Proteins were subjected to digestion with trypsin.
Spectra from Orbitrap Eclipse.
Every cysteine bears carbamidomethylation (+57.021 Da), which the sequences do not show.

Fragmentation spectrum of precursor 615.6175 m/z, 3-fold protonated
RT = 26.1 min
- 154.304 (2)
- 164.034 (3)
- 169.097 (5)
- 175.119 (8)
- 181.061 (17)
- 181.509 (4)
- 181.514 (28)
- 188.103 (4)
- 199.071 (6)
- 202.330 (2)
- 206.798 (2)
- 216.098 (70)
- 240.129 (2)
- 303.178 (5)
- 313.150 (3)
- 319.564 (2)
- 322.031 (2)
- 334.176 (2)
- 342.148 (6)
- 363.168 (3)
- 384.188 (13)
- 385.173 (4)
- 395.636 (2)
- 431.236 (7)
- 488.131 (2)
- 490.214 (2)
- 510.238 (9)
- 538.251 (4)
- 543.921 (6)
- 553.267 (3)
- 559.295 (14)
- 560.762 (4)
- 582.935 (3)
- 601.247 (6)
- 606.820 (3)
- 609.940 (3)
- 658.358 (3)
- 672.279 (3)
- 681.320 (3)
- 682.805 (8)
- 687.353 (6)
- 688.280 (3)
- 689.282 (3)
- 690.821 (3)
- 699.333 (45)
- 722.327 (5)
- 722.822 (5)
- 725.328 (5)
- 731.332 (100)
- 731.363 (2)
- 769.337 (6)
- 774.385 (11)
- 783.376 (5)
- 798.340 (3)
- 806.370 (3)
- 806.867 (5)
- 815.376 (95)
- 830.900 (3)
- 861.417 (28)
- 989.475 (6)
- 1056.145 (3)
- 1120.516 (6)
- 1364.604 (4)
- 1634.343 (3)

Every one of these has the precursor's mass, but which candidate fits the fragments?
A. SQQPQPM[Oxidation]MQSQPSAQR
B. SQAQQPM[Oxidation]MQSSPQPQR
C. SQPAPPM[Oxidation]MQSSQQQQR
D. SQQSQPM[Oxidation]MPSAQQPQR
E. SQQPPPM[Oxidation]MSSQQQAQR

Selected: C, SQPAPPM[Oxidation]MQSSQQQQR. Matched b and y ion counts: 4 for A, 4 for B, 18 for C, 4 for D and 4 for E.

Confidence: 99%
Identified fragments:
m/z 175.119: y1
m/z 303.178: y2
m/z 431.236: y3
m/z 559.295: y4
m/z 687.353: y5
m/z 774.385: y6
m/z 861.417: y7
m/z 989.475: y8
m/z 1120.516: y9
m/z 560.762: y9^2
m/z 1364.604: y11
m/z 682.805: y11^2
m/z 731.332: y12^2
m/z 815.376: y14^2
m/z 543.921: y14^3
m/z 216.098: b2
m/z 313.150: b3
m/z 384.188: b4
m/z 725.328: b7
m/z 699.333: y12-CH4SO^2
m/z 722.327: y12-H2O^2
m/z 722.822: y12-NH3^2
m/z 783.376: y14-CH4SO^2
m/z 806.370: y14-H2O^2
m/z 806.867: y14-NH3^2
m/z 199.071: b2-NH3
m/z 188.103: a2
m/z 609.940: parent-NH3^3
m/z 169.097: int PA
m/z 342.148: int PPM[Oxidation]
m/z 510.238: int PAPPM[Oxidation]
m/z 601.247: int PPM[Oxidation]MQ
m/z 688.280: int PPM[Oxidation]MQS